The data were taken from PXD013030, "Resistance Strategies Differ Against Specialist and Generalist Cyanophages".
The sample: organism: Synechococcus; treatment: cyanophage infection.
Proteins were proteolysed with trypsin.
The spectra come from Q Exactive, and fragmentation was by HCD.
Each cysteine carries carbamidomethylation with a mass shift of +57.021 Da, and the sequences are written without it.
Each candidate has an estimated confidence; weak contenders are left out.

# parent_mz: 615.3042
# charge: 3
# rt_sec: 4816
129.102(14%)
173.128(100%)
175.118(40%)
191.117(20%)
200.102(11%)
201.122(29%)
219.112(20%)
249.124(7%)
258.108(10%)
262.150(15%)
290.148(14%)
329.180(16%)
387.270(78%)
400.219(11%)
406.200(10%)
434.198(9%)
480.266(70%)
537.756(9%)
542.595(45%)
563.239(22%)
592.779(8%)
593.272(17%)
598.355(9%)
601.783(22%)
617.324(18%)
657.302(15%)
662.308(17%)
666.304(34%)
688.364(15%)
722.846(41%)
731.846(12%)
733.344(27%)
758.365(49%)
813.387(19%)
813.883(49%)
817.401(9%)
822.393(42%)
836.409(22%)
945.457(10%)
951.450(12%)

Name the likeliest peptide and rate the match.
TVQALEQEQEAHPAHR
Est. probability: 0.99

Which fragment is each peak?
173.13: a_2+ | 175.12: y_1+ | 200.10: int. QA | 201.12: b_2+ | 258.11: int. EQ | 329.18: b_3+ | 400.22: b_4+ | 480.27: y_4+ | 537.76: y_9++ | 592.78: y_10-H2O++ | 593.27: y_10-NH3++ | 601.78: y_10++ | 617.32: y_5+ | 657.30: y_11-H2O++ | 666.30: y_11++ | 688.36: y_6+ | 722.85: y_12++ | 758.37: y_13++ | 813.39: y_14-H2O++ | 813.88: y_14-NH3++ | 817.40: y_7+ | 822.39: y_14++ | 945.46: y_8+

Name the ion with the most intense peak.
The peak at m/z 173.128 comes from a_2+, that is, the first 2 residues (TV), charge 1+, minus CO.

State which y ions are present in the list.
y1, y4, y5, y6, y7, y8, y9, y10, y11, y12, y13 and y14.